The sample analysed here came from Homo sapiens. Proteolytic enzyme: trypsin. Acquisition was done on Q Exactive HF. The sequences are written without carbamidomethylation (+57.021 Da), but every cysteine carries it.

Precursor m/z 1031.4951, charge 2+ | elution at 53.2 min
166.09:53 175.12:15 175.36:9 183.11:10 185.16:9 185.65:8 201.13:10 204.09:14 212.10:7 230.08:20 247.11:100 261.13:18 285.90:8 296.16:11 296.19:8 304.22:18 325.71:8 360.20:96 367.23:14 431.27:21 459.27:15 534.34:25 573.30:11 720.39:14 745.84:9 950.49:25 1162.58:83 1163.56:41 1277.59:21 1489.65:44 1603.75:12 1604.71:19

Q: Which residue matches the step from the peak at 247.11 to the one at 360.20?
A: Gap of 113.09 observed, consistent with residue mass 113.08 for leucine or isoleucine (L/I).

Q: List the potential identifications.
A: VM(ox)LVNPDDPDTEADVFLR (prob. 99%)

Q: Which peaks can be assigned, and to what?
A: b2 247.11 | b3 360.20 | y10 1162.58 | y13 1489.65 | y8 950.49 | y4 534.34 | y11 1277.59 | a4 431.27 | int(M(ox)L) 261.13 | y1 175.12 | b4 459.27 | y14 1603.75 | b5 573.30 | b2-CH4SO 183.11 | int(NP) 212.10